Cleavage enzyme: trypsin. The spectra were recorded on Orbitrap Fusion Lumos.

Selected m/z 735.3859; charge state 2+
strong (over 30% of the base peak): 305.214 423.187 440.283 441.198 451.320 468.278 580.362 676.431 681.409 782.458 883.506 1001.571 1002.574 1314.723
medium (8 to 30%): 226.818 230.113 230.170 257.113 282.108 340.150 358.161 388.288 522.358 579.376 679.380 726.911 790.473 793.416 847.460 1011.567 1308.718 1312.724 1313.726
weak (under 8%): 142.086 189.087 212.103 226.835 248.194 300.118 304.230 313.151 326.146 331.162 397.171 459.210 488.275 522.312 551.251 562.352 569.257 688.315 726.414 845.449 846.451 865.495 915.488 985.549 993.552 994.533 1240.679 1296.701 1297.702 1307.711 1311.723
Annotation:
- b1, 142.086
- b2, 257.113
- whole tag, 305.214
- int TTQ-H2O, 313.151
- int TTQ, 331.162
- b3-H2O, 340.150
- b3, 358.161
- b4-H2O, 441.198
- y1, 451.320
- b4, 459.210
- y2-H2O, 562.352
- b5-H2O, 569.257
- y2, 580.362
- y3, 681.409
- b6, 688.315
- y4, 782.458
- y5-H2O, 865.495
- y5, 883.506
- y6-H2O, 993.552
- y6-NH3, 994.533
- y6, 1011.567
Possible identities: {"[Acetyl]-VDTTQTTTEK[TMTpro]": "high"}
Mass error: -0.6 ppm
Backbone bonds with an ion: 9 of 9
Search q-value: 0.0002
Observed mass: 1468.757 Da
Likely also present: [TMTpro]-YPNNPGAK[TMTpro] [z=2] - y2 522.358, y3 579.376, y4 676.431, y5 790.473, b4 793.416, y7 1001.571